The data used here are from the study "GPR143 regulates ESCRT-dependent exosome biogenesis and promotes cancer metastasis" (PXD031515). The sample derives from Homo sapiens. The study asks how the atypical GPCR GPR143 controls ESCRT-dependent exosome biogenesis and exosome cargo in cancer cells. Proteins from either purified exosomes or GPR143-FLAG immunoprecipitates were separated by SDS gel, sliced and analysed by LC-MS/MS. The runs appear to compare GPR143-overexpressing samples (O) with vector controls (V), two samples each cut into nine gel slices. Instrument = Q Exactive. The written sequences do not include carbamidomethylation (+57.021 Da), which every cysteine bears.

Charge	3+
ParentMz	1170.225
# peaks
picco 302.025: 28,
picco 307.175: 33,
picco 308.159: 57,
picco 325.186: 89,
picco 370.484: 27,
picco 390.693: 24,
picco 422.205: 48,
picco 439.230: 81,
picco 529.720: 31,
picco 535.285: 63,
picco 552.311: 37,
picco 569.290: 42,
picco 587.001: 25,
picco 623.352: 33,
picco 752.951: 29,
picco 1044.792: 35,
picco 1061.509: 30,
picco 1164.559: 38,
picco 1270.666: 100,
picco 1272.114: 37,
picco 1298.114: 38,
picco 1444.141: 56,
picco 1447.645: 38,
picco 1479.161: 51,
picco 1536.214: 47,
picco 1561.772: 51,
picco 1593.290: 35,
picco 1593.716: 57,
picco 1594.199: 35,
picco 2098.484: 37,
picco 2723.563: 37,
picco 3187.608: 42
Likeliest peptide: unassigned
Observed mass: 3507.653 Da